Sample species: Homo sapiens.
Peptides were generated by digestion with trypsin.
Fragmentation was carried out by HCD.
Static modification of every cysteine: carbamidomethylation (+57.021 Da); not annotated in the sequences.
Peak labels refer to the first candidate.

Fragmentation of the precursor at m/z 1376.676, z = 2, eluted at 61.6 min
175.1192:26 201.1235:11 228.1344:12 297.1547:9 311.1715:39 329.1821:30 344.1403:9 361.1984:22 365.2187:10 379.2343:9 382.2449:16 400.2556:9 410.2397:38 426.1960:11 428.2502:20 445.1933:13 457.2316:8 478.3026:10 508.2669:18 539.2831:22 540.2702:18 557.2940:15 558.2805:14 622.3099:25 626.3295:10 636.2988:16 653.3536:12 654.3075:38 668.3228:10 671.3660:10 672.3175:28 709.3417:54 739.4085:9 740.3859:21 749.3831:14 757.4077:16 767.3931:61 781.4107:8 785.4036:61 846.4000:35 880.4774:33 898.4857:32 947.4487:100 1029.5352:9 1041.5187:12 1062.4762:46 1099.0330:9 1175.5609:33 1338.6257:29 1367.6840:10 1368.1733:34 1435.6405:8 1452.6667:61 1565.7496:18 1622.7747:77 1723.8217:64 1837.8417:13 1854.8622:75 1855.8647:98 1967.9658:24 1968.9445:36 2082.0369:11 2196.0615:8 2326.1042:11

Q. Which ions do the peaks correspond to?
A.
- 175.1192: y1
- 361.1984: y2
- 508.2669: y3
- 622.3099: y4
- 709.3417: y5
- 846.4000: y6
- 947.4487: y7
- 1062.4762: y8
- 1175.5609: y9
- 1338.6257: y10
- 1452.6667: y11
- 1565.7496: y12
- 1622.7747: y13
- 1723.8217: y14
- 1854.8622: y15
- 2196.0615: y18
- 228.1344: b3
- 329.1821: b4
- 428.2502: b5
- 557.2940: b6
- 672.3175: b7
- 785.4036: b8
- 898.4857: b9
- 1029.5352: b10
- 1435.6405: y11-NH3
- 1837.8417: y15-NH3
- 311.1715: b4-H2O
- 410.2397: b5-H2O
- 539.2831: b6-H2O
- 654.3075: b7-H2O
- 767.3931: b8-H2O
- 880.4774: b9-H2O
- 400.2556: a5
- 757.4077: a8
- 1368.1733: precursor-NH3^2
- 201.1235: internal TV
- 445.1933: internal TVED
- 457.2316: internal VEDL
- 1855.8647: y15 13C

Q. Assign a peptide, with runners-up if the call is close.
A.
1. GGLTVEDLIMTGINYLDTHSNFWR (0.99)

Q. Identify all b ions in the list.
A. b3, b4, b5, b6, b7, b8, b9 and b10.

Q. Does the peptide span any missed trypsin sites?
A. No.